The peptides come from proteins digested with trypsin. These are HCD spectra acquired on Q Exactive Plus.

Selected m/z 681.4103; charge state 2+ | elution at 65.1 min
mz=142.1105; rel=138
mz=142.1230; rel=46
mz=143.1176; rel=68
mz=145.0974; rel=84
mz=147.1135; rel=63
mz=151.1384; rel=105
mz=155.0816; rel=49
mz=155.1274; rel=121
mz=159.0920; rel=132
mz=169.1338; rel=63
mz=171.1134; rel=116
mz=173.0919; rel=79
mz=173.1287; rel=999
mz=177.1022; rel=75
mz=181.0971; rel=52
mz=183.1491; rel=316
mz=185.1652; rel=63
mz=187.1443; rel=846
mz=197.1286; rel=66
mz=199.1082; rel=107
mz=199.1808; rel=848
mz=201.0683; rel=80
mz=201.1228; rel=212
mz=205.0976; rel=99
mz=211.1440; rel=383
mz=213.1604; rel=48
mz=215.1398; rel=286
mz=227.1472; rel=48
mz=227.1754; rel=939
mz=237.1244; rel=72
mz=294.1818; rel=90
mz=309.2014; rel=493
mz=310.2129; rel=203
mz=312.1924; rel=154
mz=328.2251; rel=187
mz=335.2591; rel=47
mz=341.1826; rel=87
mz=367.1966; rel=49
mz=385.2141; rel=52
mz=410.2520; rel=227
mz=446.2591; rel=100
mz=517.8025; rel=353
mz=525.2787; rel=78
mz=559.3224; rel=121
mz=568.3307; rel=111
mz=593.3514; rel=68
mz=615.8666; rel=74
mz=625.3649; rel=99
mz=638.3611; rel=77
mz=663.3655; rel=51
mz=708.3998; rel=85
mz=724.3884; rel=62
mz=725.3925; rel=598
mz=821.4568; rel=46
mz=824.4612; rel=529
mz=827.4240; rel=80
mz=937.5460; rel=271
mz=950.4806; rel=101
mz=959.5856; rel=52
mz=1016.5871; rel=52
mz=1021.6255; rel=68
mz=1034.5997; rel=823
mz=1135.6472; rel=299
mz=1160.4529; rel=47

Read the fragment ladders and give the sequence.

The 2+ precursor at m/z 681.4103 corresponds to a neutral mass of 1360.806 Da.

For the y series, read from the C-terminus and start from water plus a proton (19.018):
y1 155.1274: +136.1096 = K(+8.01)
y3 309.2014: +154.0740 = a gap that could be G + P
y4 410.2520: +101.0506 = T
y5 525.2787: +115.0267 = D
y6 638.3611: +113.0824 = L/I
y7 725.3925: +87.0314 = S
y8 824.4612: +99.0687 = V
y9 937.5460: +113.0848 = L/I
y10 1034.5997: +97.0537 = P
y11 1135.6472: +101.0475 = T
From the last y ion up to MH+: 226.17 = a mass that would fit L/I + L/I

We read the b series from the N-terminus, starting from a proton (1.007):
b2 227.1754: +226.1681 = a mass that would fit L/I + L/I
b3 328.2251: +101.0497 = T

These singly charged ions give only part of the sequence: {226.1681}TPLVSLDT{154.0740}K[+8.0142]. L = Leu or Ile.

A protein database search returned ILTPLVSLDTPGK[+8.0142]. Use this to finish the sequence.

226.1681: IL, 226.168 by calculation
154.0740: PG, 154.074 by calculation
Its calculated mass is 1360.806 Da, and the precursor gives 1360.806.

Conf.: 0.99
Annotated peaks: {"internal-SL-28": 173.1287, "b2": 227.1754, "a2": 199.1808, "internal-LT-28": 187.1443, "y10": 1034.5997, "y7": 725.3925, "y8": 824.4612, "y3": 309.2014, "internal-PL": 211.1440, "y10^2": 517.8025, "internal-PL-28": 183.1491, "y11": 1135.6472, "internal-LT": 215.1398, "y9": 937.5460, "y4": 410.2520, "internal-SL": 201.1228, "b3-18": 310.2129, "b3": 328.2251, "internal-LTP": 312.1924, "y1": 155.1274, "y11-18^2": 559.3224, "internal-TP-28": 171.1134, "y11^2": 568.3307, "internal-TP": 199.1082, "internal-LTP-18": 294.1818, "y5": 525.2787, "y6": 638.3611, "y12-18^2": 615.8666, "internal-LT-18": 197.1286, "internal-LV-28": 185.1652, "internal-TP-18": 181.0971, "y10-18": 1016.5871, "internal-PG": 155.0816, "internal-LV": 213.1604}